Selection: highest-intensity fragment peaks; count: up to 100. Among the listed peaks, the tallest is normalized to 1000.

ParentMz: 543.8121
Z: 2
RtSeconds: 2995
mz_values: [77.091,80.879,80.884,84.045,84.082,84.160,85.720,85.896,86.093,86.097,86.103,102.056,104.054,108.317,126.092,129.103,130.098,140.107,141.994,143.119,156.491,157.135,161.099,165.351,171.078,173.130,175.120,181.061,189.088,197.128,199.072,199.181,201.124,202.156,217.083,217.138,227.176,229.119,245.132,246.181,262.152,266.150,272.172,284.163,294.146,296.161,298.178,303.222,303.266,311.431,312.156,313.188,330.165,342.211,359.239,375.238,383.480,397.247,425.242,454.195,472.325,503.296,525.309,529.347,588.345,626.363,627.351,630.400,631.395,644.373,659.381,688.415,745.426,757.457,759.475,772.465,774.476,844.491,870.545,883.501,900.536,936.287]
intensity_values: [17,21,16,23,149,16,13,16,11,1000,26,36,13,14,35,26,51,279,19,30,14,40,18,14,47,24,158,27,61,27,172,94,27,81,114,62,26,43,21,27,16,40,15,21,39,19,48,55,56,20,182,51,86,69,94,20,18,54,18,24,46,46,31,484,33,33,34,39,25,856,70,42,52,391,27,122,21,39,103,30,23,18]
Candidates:
  ESLIDGIK(prop)R	highly likely, 90%
Calculated monoisotopic mass: 1085.6081 Da; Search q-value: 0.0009; Residues the ladder does not order: E1-S2
Annotation: y1 (175.120), y2 (359.239), y3 (472.325), y4 (529.347), y5 (644.373), y6 (757.457), y7 (870.545), b2 (217.083), b3 (330.165), y2-17 (342.211), y5-18 (626.363), y5-17 (627.351), b2-18 (199.072), b3-18 (312.156), b4-18 (425.242), a1 (102.056), a2 (189.088), internal SL-28 (173.130), internal LI-28 (199.181), internal SL (201.124), internal LI (227.176), internal ID (229.119), imm E-18 (84.045), imm L/I (86.097)

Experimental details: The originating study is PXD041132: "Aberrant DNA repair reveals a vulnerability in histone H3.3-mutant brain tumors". The sample analysed here came from Homo sapiens. Recorded for this sample: run type: blank. Digestion: trypsin. MS instrument: Q Exactive HF | fragmentation: HCD.